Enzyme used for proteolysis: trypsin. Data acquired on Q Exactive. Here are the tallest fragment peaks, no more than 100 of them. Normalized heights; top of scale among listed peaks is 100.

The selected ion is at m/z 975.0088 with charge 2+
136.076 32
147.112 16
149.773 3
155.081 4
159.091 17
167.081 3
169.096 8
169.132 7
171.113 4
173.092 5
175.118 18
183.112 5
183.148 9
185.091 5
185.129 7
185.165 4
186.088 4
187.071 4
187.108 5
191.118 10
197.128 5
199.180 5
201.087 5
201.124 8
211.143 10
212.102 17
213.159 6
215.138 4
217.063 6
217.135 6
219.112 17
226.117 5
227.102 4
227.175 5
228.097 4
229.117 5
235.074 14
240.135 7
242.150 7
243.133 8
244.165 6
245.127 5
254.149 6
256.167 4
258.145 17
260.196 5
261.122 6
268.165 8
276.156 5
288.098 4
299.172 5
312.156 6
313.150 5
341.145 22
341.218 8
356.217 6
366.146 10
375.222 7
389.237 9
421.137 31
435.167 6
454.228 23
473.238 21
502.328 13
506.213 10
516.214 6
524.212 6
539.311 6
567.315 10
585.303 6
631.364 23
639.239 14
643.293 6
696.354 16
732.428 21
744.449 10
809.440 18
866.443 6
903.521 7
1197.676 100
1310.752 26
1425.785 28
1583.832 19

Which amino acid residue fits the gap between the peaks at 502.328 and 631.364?
The residue mass of glutamate (E) is 129.043, which matches the gap of 129.036.

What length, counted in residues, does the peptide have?
Residue count: 17.

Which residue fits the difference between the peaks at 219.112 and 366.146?
That is a gap of 147.034, so it matches methionine (M) with oxidation (residue mass 147.035).

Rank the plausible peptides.
#1 AFM(+15.99)SADLPNELIELLEK [strong, 90%]

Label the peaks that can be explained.
1197.68 -> y10, 421.14 -> M(+15.99)SAD internal, 1425.79 -> y12, 1310.75 -> y11, 454.23 -> LPNE internal, 631.36 -> y5, 341.15 -> PNE internal, 1583.83 -> y14, 219.11 -> b2, 258.15 -> y2-H2O, 147.11 -> y1, 696.35 -> PNELIE internal, 639.24 -> b6, 502.33 -> y4, 191.12 -> a2, 366.15 -> b3, 567.32 -> PNELI internal, 506.21 -> b5-H2O, 744.45 -> y6, 389.24 -> y3, 435.17 -> b4-H2O, 356.22 -> ELI internal, 524.21 -> b5, 276.16 -> y2

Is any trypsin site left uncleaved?
There are none.